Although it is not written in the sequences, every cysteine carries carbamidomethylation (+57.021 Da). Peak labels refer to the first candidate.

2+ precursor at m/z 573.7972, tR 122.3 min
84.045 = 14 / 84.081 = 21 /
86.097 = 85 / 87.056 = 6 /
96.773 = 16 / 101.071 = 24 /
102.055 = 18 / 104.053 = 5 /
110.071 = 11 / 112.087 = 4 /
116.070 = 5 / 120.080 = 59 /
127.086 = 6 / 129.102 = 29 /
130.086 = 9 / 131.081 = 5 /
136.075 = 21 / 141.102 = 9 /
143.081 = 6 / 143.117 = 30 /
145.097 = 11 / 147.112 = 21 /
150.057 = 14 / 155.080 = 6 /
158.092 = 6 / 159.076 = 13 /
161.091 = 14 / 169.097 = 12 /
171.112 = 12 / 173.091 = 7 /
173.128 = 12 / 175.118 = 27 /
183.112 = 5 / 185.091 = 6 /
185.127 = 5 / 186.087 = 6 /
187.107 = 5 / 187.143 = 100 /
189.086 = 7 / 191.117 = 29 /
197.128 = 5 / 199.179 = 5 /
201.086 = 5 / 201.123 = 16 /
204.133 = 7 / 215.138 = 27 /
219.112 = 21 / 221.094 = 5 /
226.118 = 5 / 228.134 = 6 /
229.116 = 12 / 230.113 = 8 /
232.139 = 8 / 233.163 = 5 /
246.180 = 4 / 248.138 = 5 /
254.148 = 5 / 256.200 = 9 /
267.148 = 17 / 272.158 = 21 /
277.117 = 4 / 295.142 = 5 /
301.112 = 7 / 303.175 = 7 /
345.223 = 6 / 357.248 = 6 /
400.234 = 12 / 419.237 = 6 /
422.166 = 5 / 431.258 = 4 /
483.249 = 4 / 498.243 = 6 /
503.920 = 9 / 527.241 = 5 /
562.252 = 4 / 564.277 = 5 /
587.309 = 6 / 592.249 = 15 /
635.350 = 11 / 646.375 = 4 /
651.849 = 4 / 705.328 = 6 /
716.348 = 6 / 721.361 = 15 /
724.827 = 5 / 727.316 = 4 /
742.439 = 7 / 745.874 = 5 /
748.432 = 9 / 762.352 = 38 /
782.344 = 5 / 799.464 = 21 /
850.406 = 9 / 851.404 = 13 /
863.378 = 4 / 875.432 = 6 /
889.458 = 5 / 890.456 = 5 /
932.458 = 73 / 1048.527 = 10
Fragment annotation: a2 at 187.143; immonium L/I at 86.097; y8 at 932.458; y6 at 762.352; b2 at 215.138; y1 at 175.118; immonium Q at 101.071; b3 at 272.158; immonium E at 102.055; y4 at 592.249; immonium E-H2O at 84.045; y2 at 303.175; internal-GLG at 228.134; y1-NH3 at 158.092; y7 at 875.432; y5 at 705.328; b3-H2O at 254.148; b2-H2O at 197.128; immonium R-NH3 at 112.087
Ranking:
  TIGLGICEQR (confidence 0.99)
Mods: only the fixed ones
Formula: C47H83N15O16S
Bonds covered: 7 of 9
Observed mass: 1145.580 Da

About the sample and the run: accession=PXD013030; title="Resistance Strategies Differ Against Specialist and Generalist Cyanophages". Experimental condition: organism: Synechococcus; treatment: cyanophage infection. The enzyme used for digestion was trypsin. MS instrument: Q Exactive | fragmentation: HCD.